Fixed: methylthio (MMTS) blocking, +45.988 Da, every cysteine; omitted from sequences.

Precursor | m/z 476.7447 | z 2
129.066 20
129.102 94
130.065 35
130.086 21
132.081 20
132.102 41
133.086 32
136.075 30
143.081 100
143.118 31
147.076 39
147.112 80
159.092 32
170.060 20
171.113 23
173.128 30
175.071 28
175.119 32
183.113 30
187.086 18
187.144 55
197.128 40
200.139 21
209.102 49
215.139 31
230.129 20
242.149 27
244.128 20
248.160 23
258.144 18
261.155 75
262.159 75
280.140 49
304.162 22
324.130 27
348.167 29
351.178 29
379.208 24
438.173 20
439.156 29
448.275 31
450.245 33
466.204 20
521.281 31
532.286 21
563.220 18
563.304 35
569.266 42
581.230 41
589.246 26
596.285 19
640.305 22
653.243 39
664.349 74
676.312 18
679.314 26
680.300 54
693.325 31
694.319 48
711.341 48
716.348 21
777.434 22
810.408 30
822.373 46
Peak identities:
* 132.102 = y1
* 569.266 = y5
* 640.305 = y6
* 711.341 = y7
* 810.408 = y8
* 143.081 = b2
* 242.149 = b3
* 521.281 = b6
* 693.325 = y7-H2O
* 694.319 = y7-NH3
Sequence: AAVAAHADNL [near certain, 99%]
Mods: none | Molecular formula: C40H65N13O14 | Calculated mass: 951.4774 Da | Mass error: -2.7 ppm | Bond coverage: 6 of 9 | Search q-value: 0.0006 | Termini: one end was not made by the enzyme | Order not shown by the fragments: A7-N9

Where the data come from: This one is from Marchantia polymorpha. The proteins were cleaved with trypsin. Acquisition details: instrument Orbitrap Exploris 480, fragmentation HCD.